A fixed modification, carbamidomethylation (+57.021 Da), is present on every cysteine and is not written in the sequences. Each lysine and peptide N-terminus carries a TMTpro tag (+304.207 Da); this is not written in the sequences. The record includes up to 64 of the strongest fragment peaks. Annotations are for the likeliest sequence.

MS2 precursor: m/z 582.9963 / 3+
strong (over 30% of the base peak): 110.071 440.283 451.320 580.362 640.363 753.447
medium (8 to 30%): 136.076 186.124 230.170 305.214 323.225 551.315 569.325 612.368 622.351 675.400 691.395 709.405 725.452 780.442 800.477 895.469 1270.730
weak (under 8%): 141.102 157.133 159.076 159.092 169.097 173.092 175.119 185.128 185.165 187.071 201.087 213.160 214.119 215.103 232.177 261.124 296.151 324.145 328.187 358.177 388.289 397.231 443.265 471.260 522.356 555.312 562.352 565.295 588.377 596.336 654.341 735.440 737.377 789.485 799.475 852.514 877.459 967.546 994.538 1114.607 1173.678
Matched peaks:
136.08 immonium Y
157.13 int AL-CO
159.08 int DA-CO
173.09 int TA
185.13 int AL
185.17 int LV-CO
187.07 int DA
201.09 int AE
213.16 int LV
215.10 int VD
305.21 whole tag
328.19 int LVD
440.28 a1
451.32 y1
551.32 b2-H2O
562.35 y2-H2O
569.33 b2
580.36 y2
612.37 a3
622.35 b3-H2O
640.36 b3
691.40 y3-H2O
709.41 y3
725.45 a4
735.44 b4-H2O
753.45 b4
780.44 y4
852.51 b5
877.46 y5-H2O
895.47 y5
967.55 b6
994.54 y6
Match: YTALVDAEEK
Posterior probability: 99%
PTMs: only the fixed ones; Elemental formula: C66[13C]14H129N13[15N]4O25; Calculated monoisotopic mass: 1745.9697 Da; Precursor error: -1.5 ppm; Cleavages seen: 8 of 9; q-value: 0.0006; Neutral mass: 1745.967 Da

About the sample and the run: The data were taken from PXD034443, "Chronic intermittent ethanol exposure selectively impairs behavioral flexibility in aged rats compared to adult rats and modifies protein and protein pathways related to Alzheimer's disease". In terms of species, the sample is from Rattus norvegicus. Conditions of this sample: material: hippocampus; time: young adult (8 weeks old at start); tmt mix: ethanol gavage and water gavage rats; fraction: 24. Proteolysis: trypsin. Instrument used: Q Exactive HF.